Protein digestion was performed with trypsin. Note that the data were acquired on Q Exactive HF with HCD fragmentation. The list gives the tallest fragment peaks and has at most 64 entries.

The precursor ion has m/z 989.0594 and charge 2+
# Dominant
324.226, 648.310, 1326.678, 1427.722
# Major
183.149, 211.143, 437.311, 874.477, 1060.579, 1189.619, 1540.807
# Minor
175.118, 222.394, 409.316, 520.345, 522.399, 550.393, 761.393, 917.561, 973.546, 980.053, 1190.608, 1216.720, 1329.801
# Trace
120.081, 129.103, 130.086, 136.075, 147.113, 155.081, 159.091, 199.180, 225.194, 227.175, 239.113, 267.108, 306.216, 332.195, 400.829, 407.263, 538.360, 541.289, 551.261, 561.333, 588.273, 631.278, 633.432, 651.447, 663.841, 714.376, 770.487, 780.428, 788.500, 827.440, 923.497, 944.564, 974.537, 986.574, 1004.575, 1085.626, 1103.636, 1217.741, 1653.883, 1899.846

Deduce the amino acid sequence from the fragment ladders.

Precursor m/z = 989.0594, charge = 2+, neutral mass = 1976.104 Da.

y ladder as read from the C-terminus, with water plus a proton (19.018) as the base:
y1 175.118: +156.100 = R
y? 551.261: +376.143 = a stretch of undetermined residues
y? 648.310: +97.049 = P
y? 761.393: +113.083 = L/I
y? 874.477: +113.084 = L/I
y? 973.546: +99.069 = V
y? 1060.579: +87.033 = S
y? 1189.619: +129.040 = E
y? 1326.678: +137.059 = H
y? 1427.722: +101.044 = T
y? 1540.807: +113.085 = L/I
y? 1653.883: +113.076 = L/I
Last y ion to MH+: 323.23 = a stretch of undetermined residues

b series, read from the N-terminus, beginning at a proton (1.007):
b2 211.143: +210.136 = a mass that would fit L/I + P
b3 324.226: +113.083 = L/I
b4 437.311: +113.085 = L/I
b5 550.393: +113.082 = L/I
b6 651.447: +101.054 = T
b7 788.500: +137.053 = H
b9 1004.575: +216.075 = a mass that would fit D + T, or E + S
b10 1103.636: +99.061 = V
b11 1216.720: +113.084 = L/I
b12 1329.801: +113.081 = L/I

What the steps support is <gap 210.136>LLLTHESVLLP<gap 376.143>R; they leave the rest open. I and L are not distinguished.

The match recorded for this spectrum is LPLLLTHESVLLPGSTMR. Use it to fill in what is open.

- LP: calculated 210.137, observed 210.136
- GSTM: calculated 376.142, observed 376.143
Calculated mass 1976.113 Da; observed 1976.104 Da.

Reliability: very strong, 99%
What each peak is: 155.081 -> int PG | 175.118 -> y1 | 183.149 -> a2 | 199.180 -> int LL-CO | 211.143 -> b2 | 227.175 -> int LL | 239.113 -> int TH | 267.108 -> int HE | 306.216 -> b3-H2O | 324.226 -> b3 | 409.316 -> a4 | 437.311 -> b4 | 522.399 -> a5 | 538.360 -> int PLLLT | 550.393 -> b5 | 551.261 -> y5 | 631.278 -> y6-NH3 | 633.432 -> b6-H2O | 648.310 -> y6 | 651.447 -> b6 | 663.841 -> y12 2+ | 761.393 -> y7 | 770.487 -> b7-H2O | 788.500 -> b7 | 874.477 -> y8 | 973.546 -> y9 | 980.053 -> p-H2O 2+ | 1004.575 -> b9 | 1060.579 -> y10 | 1085.626 -> b10-H2O | 1103.636 -> b10 | 1189.619 -> y11 | 1216.720 -> b11 | 1326.678 -> y12 | 1329.801 -> b12 | 1427.722 -> y13 | 1540.807 -> y14 | 1653.883 -> y15